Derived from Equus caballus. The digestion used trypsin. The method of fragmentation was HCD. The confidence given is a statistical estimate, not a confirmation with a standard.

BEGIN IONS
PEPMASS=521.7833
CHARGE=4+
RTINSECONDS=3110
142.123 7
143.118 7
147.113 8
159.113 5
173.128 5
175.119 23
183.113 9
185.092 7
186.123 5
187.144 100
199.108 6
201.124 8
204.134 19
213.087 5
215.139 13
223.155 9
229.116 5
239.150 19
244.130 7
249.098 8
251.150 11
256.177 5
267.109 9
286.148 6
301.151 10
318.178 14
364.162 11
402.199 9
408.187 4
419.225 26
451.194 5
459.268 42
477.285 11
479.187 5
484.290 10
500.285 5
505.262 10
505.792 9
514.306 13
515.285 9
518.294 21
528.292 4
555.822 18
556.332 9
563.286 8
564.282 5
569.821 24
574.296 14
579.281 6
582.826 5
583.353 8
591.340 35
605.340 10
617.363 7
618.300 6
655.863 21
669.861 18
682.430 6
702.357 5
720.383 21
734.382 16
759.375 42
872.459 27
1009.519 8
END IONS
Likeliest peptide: VRVEVVRDGQAEEVVTNGK - 99%
Elemental formula: C87H150N28O31 | Precursor mass error: +0.9 ppm | Explained intensity: 31% | Bonds covered: 15 of 18 | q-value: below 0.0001 | Protein match: Peptidyl arginine deiminase 2 (PADI2, F6ZCA4) | Residues the ladder does not order: V1-R2, V3-E4, R7-D8
Annotated peaks: 419.23 is y4, 569.82 is b10^2+, 518.29 is y5, 239.15 is b2-NH3, 204.13 is y2, 669.86 is b12^2+, 734.38 is b13^2+, 318.18 is y3, 477.29 is b8^2+, 605.34 is b11^2+, 484.29 is b4, 301.15 is y3-NH3, 505.79 is b9^2+, 402.20 is y4-NH3, 147.11 is y1, 583.35 is b5, 617.36 is y6, 682.43 is b6, 186.12 is y2-H2O, 256.18 is b2, 500.29 is y5-H2O